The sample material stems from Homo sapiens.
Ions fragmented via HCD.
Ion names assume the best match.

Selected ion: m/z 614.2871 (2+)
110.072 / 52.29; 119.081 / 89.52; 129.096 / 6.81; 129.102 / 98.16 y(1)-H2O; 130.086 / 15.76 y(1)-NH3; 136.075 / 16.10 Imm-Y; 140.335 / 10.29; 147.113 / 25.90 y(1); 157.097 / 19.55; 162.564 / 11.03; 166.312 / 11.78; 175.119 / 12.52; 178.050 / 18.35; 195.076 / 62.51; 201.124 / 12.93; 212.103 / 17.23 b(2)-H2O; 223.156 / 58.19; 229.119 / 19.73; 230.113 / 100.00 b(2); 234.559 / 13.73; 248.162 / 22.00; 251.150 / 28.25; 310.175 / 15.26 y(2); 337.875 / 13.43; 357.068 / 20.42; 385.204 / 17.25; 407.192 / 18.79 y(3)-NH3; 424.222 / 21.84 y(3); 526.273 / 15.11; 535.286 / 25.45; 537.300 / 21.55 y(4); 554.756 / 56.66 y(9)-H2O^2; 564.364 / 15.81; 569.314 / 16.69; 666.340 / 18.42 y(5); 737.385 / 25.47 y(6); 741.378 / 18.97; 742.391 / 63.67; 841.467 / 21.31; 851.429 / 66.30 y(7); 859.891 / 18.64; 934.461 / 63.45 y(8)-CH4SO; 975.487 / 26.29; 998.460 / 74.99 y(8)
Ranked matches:
1. TQM[Oxidation]NAELNYK (99%)
PTMs: oxidation on M3
Formula: C51H82N14O19S
Precursor error: -0.4 ppm
Share of listed intensity explained: 48%
Protein's organism: Homo sapiens